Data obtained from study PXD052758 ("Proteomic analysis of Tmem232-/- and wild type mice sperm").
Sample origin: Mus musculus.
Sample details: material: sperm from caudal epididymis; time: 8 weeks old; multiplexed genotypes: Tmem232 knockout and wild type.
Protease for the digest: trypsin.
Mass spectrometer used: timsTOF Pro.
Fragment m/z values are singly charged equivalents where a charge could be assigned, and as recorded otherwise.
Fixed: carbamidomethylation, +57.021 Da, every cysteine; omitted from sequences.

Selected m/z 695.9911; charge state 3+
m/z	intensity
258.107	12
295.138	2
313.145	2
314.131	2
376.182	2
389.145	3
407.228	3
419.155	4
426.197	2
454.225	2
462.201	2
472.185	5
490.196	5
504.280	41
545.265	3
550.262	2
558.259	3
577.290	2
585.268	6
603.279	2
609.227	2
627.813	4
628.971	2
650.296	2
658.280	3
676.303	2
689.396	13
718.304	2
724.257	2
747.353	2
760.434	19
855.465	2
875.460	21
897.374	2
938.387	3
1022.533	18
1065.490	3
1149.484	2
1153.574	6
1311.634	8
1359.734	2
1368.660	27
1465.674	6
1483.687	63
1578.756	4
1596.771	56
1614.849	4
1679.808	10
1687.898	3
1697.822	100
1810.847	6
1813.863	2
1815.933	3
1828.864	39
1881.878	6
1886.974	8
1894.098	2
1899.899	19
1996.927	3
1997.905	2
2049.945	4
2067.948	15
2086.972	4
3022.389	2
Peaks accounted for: 258.11 b3 | 389.15 b4 | 407.23 y3 | 462.20 a5 | 472.19 b5-18 | 490.20 b5 | 504.28 y4 | 577.29 y10^2 | 585.27 b6-18 | 603.28 b6 | 627.81 y11^2 | 689.40 y6 | 718.30 b7 | 760.43 y7 | 875.46 y8 | 1022.53 y9 | 1153.57 y10 | 1311.63 y12 | 1368.66 y13 | 1465.67 y14-18 | 1483.69 y14 | 1578.76 y15-18 | 1596.77 y15 | 1679.81 y16-18 | 1697.82 y16 | 1810.85 y17-18 | 1828.86 y17 | 1881.88 y18-18 | 1899.90 y18 | 1996.93 y19-18 | 1997.91 y19-17
Suggested sequence: ADAMTLDGGTMFDAGKPPYK
Estimated probability: 99%
Modifications: none
Formula: C91H140N22O30S2
Calculated mass: 2084.9547 Da
Precursor error: -1.6 ppm
Cleavages seen: 15 of 19
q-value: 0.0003
Stretches of unproven order: A1-D2, G15-K16, P18-K20